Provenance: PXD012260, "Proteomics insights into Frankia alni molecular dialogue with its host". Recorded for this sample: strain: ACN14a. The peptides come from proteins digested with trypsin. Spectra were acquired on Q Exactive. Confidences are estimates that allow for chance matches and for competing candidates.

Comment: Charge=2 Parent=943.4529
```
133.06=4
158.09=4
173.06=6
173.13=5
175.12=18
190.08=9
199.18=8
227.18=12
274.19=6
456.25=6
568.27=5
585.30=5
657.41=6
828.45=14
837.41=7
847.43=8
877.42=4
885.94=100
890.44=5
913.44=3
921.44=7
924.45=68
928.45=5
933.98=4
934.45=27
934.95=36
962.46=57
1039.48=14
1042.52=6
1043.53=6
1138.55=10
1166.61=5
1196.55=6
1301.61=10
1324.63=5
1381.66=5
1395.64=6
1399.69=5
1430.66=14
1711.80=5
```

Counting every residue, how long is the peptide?
17 residues long.

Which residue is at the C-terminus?
R = arginine.

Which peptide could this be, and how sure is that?
1) DALREYVDSFQATSAGR, 0.99

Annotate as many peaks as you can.
158.09 y1-17
175.12 y1
456.25 b4
568.27 b5-17
585.30 b5
837.41 y8
847.43 b7
877.42 y16-17^2+
885.94 y16^2+
924.45 y9
934.45 precursor-18^2+
934.95 precursor-17^2+
962.46 b8
1039.48 y10
1138.55 y11
1196.55 b10
1301.61 y12
1324.63 b11
1395.64 b12
1430.66 y13
1711.80 b16

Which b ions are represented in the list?
b4, b5, b7, b8, b10, b11, b12 and b16.

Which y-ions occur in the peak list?
y1, y8, y9, y10, y11, y12, y13 and y16.